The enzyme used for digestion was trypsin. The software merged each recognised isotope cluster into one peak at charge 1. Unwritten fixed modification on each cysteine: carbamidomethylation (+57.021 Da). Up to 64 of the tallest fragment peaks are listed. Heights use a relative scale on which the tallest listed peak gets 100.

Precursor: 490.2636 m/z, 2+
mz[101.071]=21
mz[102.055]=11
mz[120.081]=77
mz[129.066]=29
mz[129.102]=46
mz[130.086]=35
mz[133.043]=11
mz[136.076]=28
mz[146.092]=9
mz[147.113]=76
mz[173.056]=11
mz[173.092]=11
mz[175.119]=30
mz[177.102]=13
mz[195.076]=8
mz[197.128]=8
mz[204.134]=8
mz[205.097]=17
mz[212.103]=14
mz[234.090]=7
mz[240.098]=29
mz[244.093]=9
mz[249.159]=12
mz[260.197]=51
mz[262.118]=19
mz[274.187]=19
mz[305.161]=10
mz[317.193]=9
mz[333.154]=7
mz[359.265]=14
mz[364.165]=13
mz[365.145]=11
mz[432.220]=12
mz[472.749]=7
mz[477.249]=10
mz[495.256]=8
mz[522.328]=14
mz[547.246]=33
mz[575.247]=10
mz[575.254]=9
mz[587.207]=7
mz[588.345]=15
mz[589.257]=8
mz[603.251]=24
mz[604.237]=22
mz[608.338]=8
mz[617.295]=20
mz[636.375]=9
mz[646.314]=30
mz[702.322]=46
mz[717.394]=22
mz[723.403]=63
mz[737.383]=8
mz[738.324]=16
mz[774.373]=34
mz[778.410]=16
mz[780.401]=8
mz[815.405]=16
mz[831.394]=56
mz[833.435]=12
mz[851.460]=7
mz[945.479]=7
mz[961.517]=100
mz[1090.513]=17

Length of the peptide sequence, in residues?
8 residues long.

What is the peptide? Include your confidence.
QQSNYVLK (99%)

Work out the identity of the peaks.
{"y1": 147.113, "y2": 260.197, "y3": 359.265, "y4": 522.328, "y5": 636.375, "y6": 723.403, "y7": 851.460, "y1-18": 129.102, "y1-17": 130.086, "b2-17": 240.098, "b5-18": 603.251, "b5-17": 604.237, "b6-18": 702.322, "b7-18": 815.405, "a1": 101.071, "internal-SNY": 365.145, "Y immonium": 136.076}

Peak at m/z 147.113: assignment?
Ion: y1. m/z: 147.113. Corresponds to the last residue (K), charge 1+.

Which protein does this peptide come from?
Peptidyl-prolyl cis-trans isomerase (LOC104232804, A0A1U7X0M9, Nicotiana sylvestris), residues 426 to 433; it is shared, with other genes numbering 2.